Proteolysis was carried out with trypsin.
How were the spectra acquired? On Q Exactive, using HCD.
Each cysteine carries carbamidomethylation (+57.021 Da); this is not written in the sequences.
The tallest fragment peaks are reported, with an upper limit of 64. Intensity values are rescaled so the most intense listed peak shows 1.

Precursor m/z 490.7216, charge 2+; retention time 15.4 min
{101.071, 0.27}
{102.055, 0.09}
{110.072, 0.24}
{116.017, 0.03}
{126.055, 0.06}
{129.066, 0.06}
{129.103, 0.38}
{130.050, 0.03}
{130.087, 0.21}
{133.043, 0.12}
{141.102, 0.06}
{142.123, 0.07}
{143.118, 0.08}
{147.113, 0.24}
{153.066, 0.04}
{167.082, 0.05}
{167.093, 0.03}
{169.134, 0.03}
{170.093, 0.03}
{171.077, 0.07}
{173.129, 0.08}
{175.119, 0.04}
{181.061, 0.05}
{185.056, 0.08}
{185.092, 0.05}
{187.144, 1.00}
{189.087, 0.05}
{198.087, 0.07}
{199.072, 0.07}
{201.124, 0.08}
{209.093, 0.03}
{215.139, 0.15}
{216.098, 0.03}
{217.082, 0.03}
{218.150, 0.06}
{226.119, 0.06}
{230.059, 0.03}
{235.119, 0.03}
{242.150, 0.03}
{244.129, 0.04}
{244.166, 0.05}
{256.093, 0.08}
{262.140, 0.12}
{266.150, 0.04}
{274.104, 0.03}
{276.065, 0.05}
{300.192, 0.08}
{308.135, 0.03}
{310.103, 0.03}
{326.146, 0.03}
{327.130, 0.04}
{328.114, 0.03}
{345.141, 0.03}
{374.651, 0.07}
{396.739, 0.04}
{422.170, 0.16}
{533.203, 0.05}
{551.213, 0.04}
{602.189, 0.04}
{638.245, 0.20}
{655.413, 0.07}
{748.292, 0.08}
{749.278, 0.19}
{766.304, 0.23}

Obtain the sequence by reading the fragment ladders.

The precursor, m/z 490.7216 with charge state 2+, has neutral mass 979.429 Da.

y ions read from the C-terminal end; the starting point is water plus a proton (19.018):
y1 147.113: +128.095 = K
y2 262.140: +115.027 = D
y3 422.170: +160.030 = C(+57.02)
y4 551.213: +129.043 = E
y5 638.245: +87.032 = S
y6 766.304: +128.059 = Q
From the last y ion up to MH+: 214.13 = a gap consistent with L/I + T

These steps get as far as {214.13}QSECDK, leaving the gaps open.

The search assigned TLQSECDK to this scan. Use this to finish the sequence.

214.13 = TL (calculated 214.132)
The whole peptide comes to 979.428 Da, against 979.429 measured.

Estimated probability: 99%
Peak annotations:
- Q immonium, 101.071
- E immonium, 102.055
- y1-H2O, 129.103
- y1-NH3, 130.087
- C(cam) immonium, 133.043
- y1, 147.113
- a2, 187.144
- internal-SE-CO, 189.087
- internal-QS-H2O, 198.087
- internal-SE-H2O, 199.072
- b2, 215.139
- internal-QS, 216.098
- internal-SE, 217.082
- internal-LQ, 242.150
- y2-H2O, 244.129
- y2, 262.140
- internal-CD, 276.065
- internal-QSE-H2O, 327.130
- internal-QSE, 345.141
- y6-H2O(2+), 374.651
- y3, 422.170
- y4-H2O, 533.203
- y4, 551.213
- y5, 638.245
- y6-H2O, 748.292
- y6-NH3, 749.278
- y6, 766.304